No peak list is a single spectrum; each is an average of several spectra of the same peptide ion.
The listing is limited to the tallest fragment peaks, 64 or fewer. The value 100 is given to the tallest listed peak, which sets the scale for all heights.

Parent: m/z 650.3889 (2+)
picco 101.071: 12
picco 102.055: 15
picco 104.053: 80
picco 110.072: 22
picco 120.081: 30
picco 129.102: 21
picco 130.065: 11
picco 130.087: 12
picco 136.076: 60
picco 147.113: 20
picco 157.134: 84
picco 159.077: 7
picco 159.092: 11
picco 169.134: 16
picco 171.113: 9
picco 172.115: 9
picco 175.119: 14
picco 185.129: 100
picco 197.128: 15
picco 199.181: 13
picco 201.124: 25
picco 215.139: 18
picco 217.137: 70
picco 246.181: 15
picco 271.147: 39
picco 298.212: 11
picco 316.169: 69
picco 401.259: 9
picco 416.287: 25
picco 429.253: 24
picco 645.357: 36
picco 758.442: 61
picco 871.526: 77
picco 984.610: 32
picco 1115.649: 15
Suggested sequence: ALMILINDGIVK, 99%
Bond coverage: 8 of 11
Organism: Escherichia coli
Residues the ladder does not order: A1-L2, N7-D8, G9-I10
Peak identities: {"b2": 185.13, "a2": 157.13, "immonium M": 104.05, "y8": 871.53, "b3": 316.17, "y7": 758.44, "y6": 645.36, "y9": 984.61, "y4": 416.29, "b4": 429.25, "y1-H2O": 129.10, "y1": 147.11, "y2": 246.18, "y10": 1115.65, "y1-NH3": 130.09, "a4": 401.26, "int(GI)": 171.11}

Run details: The biological source of the sample is Escherichia coli. Fragmentation type: HCD.